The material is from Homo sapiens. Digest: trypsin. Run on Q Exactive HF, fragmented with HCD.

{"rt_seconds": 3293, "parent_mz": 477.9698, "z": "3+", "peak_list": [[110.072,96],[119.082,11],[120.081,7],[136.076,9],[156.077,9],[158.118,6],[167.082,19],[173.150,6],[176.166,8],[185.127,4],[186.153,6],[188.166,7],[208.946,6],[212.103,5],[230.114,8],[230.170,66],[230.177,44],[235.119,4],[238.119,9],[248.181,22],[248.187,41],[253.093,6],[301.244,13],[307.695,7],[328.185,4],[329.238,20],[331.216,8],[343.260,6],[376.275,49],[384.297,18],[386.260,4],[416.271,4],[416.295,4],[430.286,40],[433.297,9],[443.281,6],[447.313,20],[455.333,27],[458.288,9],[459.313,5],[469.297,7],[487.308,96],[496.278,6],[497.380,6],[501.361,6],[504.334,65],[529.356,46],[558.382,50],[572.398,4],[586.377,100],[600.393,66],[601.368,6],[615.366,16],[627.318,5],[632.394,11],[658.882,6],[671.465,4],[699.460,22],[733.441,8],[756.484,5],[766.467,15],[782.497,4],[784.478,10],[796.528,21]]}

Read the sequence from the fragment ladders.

From precursor m/z 477.9698 and charge 3+, the neutral mass comes to 1430.888 Da.

y series, C-terminal end first, starting from the mass of water plus a proton (19.018):
y1 376.275: +357.257 = K(+229.16)
y2 447.313: +71.038 = A
y3 504.334: +57.021 = G
y4 632.394: +128.060 = Q
y5 733.441: +101.047 = T
End of the y ladder to MH+: 698.45 = a stretch that the mass alone does not identify

b ladder from the N-terminus, baseline proton = 1.007:
b1 329.238: +328.231 = V with the terminal +229.16
b2 430.286: +101.048 = T
b3 487.308: +57.022 = G
b4 586.377: +99.069 = V
b5 699.460: +113.083 = L/I

The sequence assigned to this spectrum is [TMT6plex]-VTGVITQGAK[TMT6plex], and its computed mass is 1430.886 Da. The ladders do not distinguish L from I.

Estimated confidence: 99%
Ions assigned:
* 230.170 = whole tag
* 301.244 = a1
* 329.238 = b1
* 376.275 = y1
* 430.286 = b2
* 447.313 = y2
* 459.313 = a3
* 469.297 = b3-H2O
* 487.308 = b3
* 504.334 = y3
* 558.382 = a4
* 586.377 = b4
* 615.366 = y4-NH3
* 632.394 = y4
* 671.465 = a5
* 699.460 = b5
* 733.441 = y5
* 782.497 = b6-H2O